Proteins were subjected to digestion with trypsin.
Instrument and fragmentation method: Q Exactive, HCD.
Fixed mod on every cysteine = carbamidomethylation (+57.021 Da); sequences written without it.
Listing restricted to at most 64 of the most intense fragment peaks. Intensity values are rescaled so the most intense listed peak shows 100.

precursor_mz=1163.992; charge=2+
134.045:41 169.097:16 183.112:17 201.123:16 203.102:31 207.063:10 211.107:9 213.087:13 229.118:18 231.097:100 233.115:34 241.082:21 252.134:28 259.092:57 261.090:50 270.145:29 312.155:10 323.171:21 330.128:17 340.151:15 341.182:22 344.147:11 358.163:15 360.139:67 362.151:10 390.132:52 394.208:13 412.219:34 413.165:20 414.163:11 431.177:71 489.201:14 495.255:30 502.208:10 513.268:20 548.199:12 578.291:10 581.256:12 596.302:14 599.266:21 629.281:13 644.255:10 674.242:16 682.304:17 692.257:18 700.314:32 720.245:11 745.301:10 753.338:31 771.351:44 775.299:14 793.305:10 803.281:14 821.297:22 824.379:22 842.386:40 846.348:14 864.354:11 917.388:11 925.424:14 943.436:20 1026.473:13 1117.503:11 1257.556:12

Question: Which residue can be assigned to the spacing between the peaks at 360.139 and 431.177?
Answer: The two peaks differ by 71.038; this matches alanine (A), residue mass 71.037.

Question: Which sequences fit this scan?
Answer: TEEAPATAATTTETGDSAMEEVD, confident

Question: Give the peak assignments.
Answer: y1 (134.05), y2 (233.12), b2 (231.10), b3 (360.14), b4 (431.18), b6 (599.27), b7 (700.31), b8 (771.35), b9 (842.39), b10 (943.44), y3-H2O (344.15), b2-H2O (213.09), b4-H2O (413.17), b6-H2O (581.26), b7-H2O (682.30), b8-H2O (753.34), b9-H2O (824.38), b10-H2O (925.42), b11-H2O (1026.47), a2 (203.10), int. AP (169.10), int. EV-CO (201.12), int. EV-H2O (211.11), int. EV (229.12), int. EE-H2O (241.08), int. PAT-H2O (252.13), int. EE (259.09), int. ME (261.09), int. PAT (270.15), int. EEA (330.13), int. EEV-H2O (340.15), int. APAT (341.18), int. EEV (358.16), int. MEE (390.13), int. PATAA (412.22), int. MEEV (489.20), int. PATAAT (513.27)

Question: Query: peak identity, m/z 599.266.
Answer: The ion at m/z 599.266 is b6, corresponding to the first 6 residues (TEEAPA), charge 1+.